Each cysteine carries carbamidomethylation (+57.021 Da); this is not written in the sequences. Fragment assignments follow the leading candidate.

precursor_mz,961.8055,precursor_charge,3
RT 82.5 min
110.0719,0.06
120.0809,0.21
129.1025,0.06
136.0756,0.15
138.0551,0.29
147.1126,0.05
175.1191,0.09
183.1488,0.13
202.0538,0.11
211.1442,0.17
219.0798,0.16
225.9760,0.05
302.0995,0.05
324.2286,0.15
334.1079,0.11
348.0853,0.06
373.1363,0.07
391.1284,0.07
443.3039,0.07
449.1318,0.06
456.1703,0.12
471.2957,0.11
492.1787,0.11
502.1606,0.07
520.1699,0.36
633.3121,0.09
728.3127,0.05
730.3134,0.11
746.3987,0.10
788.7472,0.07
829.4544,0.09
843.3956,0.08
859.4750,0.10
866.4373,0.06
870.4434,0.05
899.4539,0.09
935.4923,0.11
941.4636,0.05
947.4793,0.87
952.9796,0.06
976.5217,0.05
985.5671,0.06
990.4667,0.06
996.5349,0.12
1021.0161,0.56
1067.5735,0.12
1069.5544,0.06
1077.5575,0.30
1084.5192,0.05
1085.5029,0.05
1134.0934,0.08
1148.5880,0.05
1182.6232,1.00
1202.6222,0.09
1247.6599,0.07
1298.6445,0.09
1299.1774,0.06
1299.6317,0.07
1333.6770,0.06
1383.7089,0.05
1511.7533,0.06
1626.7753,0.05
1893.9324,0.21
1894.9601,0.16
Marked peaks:
| m/z | ion |
|---|---|
| 175.1191 | y1 |
| 633.3121 | y5 |
| 746.3987 | y6 |
| 859.4750 | y7 |
| 996.5349 | y8 |
| 1067.5735 | y9 |
| 1511.7533 | y13 |
| 1626.7753 | y14 |
| 870.4434 | y15^2 |
| 1893.9324 | y17 |
| 947.4793 | y17^2 |
| 1021.0161 | y18^2 |
| 1077.5575 | y19^2 |
| 1134.0934 | y20^2 |
| 1182.6232 | y21^2 |
| 219.0798 | b2 |
| 334.1079 | b3 |
| 391.1284 | b4 |
| 520.1699 | b5 |
| 730.3134 | b7 |
| 843.3956 | b8 |
| 990.4667 | b9 |
| 456.1703 | b5-CH4SO |
| 502.1606 | b5-H2O |
| 492.1787 | a5 |
| 183.1488 | PI-CO internal |
| 211.1442 | PI internal |
| 302.0995 | DGE internal |
| 324.2286 | PII internal |
| 449.1318 | M(+15.99)DGE internal |
| 471.2957 | PIIF internal |
| 110.0719 | Imm-H |
| 120.0809 | Imm-F |
Putative peptide: AM(+15.99)DGEPIIFPGLDESEVAHLLCGLQR
Conf.: very strong
Modifications: oxidation on M2
Elemental formula: C125H199N33O41S2
Precursor mass error: +0.1 ppm
Intensity explained: 71%
Cleavages seen: 17 of 25
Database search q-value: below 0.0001
Order not shown by the fragments: A1-M2, P10-G11, E14-V17, C22-Q25

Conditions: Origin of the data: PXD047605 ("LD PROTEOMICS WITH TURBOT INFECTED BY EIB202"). This one is from Scophthalmus maximus. The sample: material: liver lipid droplets; time: 48 hours post-injection; treatment: PBS injection (control). Digest: trypsin. The measurements used Q Exactive HF as the mass spectrometer and HCD for fragmentation.